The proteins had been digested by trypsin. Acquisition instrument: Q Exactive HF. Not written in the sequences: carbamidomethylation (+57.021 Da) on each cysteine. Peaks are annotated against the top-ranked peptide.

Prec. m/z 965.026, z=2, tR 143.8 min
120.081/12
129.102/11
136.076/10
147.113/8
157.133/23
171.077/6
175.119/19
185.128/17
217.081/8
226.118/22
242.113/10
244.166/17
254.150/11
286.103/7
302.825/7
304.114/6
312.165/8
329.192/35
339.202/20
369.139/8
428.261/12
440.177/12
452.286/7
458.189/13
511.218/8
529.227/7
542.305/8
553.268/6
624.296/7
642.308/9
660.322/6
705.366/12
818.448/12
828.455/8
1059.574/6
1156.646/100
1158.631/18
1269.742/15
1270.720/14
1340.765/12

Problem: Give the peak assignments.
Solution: 136.076 imm(Y); 157.133 a2; 175.119 y1; 185.128 b2; 217.081 int. SE; 226.118 int. PQ; 244.166 a3; 254.150 b3-H2O; 286.103 int. SES-H2O; 304.114 int. SES; 312.165 y3-NH3; 329.192 y3; 339.202 int. LPQ; 428.261 y4; 452.286 int. LPQI; 542.305 y5; 642.308 b7-H2O; 660.322 b7; 705.366 y6; 818.448 y7; 1156.646 y10; 1340.765 y12

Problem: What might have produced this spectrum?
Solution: AISESTALPQILYNVPGR (prob. 0.99)

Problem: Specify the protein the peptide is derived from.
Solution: 4-hydroxy-tetrahydrodipicolinate synthase (dapA, B4EY78, Proteus mirabilis), residues 127 to 144.